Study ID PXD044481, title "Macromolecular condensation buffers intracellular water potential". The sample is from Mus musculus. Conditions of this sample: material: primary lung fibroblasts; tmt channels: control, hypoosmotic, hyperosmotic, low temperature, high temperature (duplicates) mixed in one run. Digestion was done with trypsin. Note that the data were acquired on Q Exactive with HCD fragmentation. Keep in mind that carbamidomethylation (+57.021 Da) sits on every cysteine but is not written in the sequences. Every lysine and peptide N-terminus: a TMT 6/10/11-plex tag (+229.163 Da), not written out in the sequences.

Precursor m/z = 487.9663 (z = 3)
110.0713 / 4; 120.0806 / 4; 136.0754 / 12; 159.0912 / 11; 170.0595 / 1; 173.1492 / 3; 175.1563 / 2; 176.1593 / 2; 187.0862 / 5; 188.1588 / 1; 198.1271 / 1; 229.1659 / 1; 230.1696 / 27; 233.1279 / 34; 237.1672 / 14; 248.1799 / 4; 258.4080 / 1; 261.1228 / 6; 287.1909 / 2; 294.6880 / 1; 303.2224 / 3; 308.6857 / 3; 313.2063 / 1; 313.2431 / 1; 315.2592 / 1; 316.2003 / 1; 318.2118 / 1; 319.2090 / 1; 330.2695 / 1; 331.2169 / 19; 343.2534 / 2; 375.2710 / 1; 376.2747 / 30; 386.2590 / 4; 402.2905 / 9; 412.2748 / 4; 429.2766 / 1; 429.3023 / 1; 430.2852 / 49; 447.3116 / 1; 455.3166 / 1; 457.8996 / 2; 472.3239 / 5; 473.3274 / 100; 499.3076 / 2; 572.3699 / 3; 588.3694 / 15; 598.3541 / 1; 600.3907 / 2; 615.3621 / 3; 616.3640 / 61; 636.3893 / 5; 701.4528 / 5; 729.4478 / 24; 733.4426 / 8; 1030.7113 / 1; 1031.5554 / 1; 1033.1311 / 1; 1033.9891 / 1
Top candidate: TVWIPYPK
Match confidence: 99%
Error: -1.8 ppm | Matched intensity: 85% | Bond coverage: 7 of 7 | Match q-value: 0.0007 | Source protein: Dipeptidyl peptidase 4 (Dpp4, P28843) | Location: 245-252 | Species: Mus musculus | Measured neutral mass: 1460.877 Da | Residues the ladder does not order: none
Fragment matches:
Y immonium: 136.08
W immonium: 159.09
cleaved tag: 230.17
int(PY-CO): 233.13
y(2)(2+): 237.17
int(PY): 261.12
a(1): 303.22
b(1): 331.22
y(1): 376.27
a(2): 402.29
b(2)-H2O: 412.27
b(2): 430.29
y(2)-H2O: 455.32
y(2): 473.33
a(3): 588.37
b(3)-H2O: 598.35
b(3): 616.36
y(3): 636.39
a(4): 701.45
b(4): 729.45
y(4): 733.44